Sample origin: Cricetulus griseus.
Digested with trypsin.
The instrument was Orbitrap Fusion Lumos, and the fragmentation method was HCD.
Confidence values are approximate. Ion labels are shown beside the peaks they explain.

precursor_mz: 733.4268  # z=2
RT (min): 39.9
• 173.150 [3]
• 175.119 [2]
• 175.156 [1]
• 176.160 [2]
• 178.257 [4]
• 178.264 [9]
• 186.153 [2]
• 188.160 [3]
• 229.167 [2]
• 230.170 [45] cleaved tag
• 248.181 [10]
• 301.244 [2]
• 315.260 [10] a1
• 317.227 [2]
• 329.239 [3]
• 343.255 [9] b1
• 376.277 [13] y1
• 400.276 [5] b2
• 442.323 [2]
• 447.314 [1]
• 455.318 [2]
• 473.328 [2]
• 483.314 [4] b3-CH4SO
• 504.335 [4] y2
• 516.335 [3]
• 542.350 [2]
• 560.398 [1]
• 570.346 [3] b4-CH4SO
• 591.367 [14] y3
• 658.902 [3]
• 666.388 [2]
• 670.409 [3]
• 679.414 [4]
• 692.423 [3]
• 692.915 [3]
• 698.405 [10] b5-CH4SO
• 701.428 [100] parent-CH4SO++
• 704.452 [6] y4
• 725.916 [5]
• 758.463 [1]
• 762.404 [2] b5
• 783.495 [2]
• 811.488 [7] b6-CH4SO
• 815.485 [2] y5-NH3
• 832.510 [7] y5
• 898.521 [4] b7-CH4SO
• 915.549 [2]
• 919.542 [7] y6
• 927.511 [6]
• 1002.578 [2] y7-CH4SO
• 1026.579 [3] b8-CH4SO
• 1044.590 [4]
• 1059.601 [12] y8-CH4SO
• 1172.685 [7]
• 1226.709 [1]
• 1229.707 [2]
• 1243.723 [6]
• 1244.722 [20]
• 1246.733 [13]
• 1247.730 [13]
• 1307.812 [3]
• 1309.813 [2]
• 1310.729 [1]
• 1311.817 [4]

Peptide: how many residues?
9 amino acid residues.

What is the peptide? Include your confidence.
[+229.1629]-LGM[+15.9949]SQISQK[+229.1629] (confident, 99%)

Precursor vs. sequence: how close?
From the calculated m/z, 733.4261, an error of +1.0 ppm follows.

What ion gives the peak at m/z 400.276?
The annotation at m/z 400.276 is b2, which stands for the first 2 residues (LG), charge 1+.

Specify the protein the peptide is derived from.
Utrophin (Utrn, A0A8C2MXZ2), residues 642 to 650; the same sequence is also encoded elsewhere (other genes: 1).